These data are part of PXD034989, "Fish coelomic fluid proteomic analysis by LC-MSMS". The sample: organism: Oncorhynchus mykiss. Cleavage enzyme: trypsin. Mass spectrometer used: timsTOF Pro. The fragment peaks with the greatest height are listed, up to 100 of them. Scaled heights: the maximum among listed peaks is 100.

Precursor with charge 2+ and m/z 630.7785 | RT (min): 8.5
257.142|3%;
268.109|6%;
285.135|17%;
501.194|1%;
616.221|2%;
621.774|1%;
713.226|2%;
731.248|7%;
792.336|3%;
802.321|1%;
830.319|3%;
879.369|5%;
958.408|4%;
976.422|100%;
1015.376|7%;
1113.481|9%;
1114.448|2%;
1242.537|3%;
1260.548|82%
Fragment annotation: 257.14 is a2; 285.14 is b2; 501.19 is internal PSSND; 616.22 is internal PSSNDD; 621.77 is parent-H2O^2+; 792.34 is y7; 879.37 is y8; 958.41 is y9-H2O; 976.42 is y9; 1015.38 is b9; 1113.48 is y10; 1114.45 is b10; 1260.55 is parent
Matches:
1. FHPSSNDDDVK 0.99
Modifications: none
Matched intensity: 92%
Precursor neutral mass: 1259.542 Da